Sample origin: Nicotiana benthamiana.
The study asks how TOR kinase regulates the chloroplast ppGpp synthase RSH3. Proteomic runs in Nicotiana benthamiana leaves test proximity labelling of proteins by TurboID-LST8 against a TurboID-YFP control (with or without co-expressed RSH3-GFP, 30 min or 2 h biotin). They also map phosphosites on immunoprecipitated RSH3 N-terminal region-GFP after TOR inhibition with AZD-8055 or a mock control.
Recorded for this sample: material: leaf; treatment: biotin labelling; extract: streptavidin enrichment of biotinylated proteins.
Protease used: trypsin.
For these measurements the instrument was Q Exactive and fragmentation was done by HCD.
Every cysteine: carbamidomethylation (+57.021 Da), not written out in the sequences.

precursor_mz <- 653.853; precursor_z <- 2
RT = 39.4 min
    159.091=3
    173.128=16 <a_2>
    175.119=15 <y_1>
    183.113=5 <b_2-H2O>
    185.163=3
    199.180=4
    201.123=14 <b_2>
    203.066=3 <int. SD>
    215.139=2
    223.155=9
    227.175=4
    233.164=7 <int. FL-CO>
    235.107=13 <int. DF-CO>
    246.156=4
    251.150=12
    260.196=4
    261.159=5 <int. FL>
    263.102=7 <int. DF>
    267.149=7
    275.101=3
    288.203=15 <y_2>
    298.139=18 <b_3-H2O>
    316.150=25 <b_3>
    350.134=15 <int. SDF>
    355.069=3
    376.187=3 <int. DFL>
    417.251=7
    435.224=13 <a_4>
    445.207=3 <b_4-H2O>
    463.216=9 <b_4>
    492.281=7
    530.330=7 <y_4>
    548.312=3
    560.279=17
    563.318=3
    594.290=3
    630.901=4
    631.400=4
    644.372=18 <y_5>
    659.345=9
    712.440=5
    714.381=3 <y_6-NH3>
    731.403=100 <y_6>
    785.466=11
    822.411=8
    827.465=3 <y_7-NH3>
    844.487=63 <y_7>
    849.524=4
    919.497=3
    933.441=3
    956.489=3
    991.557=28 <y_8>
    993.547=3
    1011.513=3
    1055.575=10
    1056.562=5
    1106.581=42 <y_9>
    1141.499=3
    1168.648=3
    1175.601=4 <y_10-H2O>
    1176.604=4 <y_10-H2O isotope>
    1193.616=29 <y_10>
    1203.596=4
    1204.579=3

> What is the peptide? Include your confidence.
LSDFLSNLEIR
Estimated confidence: 0.99

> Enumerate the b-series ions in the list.
b2, b3 and b4.

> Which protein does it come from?
Zinc finger CCCH domain-containing protein 69-like (LOC104231735, A0A1U7WT28, Nicotiana sylvestris), residues 343 to 353; it is shared, with other genes numbering 2.

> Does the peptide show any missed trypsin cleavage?
No missed cleavages.

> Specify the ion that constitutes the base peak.
The peak at m/z 731.403 is assigned to y_6, which represents the last 6 residues (SNLEIR), charge 1+.